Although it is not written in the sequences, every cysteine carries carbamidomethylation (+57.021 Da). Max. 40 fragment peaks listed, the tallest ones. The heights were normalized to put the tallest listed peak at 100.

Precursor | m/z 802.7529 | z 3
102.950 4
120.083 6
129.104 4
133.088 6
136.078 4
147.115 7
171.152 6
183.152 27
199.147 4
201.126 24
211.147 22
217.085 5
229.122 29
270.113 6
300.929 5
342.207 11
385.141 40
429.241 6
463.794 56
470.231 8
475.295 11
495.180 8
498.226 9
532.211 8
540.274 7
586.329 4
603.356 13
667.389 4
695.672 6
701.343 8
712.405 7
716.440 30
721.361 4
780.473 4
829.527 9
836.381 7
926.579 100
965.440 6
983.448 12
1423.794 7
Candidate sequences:
1) DLLSEYDFPGDDIPIIQGSALK 99%
Elemental formula: C109H168N24O37
Monoisotopic mass: 2405.2002 Da
Interpreted peaks:
Imm-F 120.083
y1-H2O 129.104
Imm-Y 136.078
y1 147.115
int. IP-CO 183.152
a2 201.126
int. IP 211.147
int. SE 217.085
b2 229.122
int. PGD 270.113
b3 342.207
int. PGDD 385.141
b4 429.241
y9²⁺ 463.794
y5 475.295
int. SEYD 495.180
int. PGDDI 498.226
b5-H2O 540.274
y6-NH3 586.329
y6 603.356
y14²⁺ 712.405
y7 716.440
y8 829.527
b7 836.381
y9 926.579
b8-H2O 965.440
b8 983.448
y14 1423.794

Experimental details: Sample conditions: material: bacterial cells; medium: meat simulation medium; time: exponential growth phase. The proteins had been digested by trypsin. Acquisition details: instrument Q Exactive HF-X, fragmentation HCD.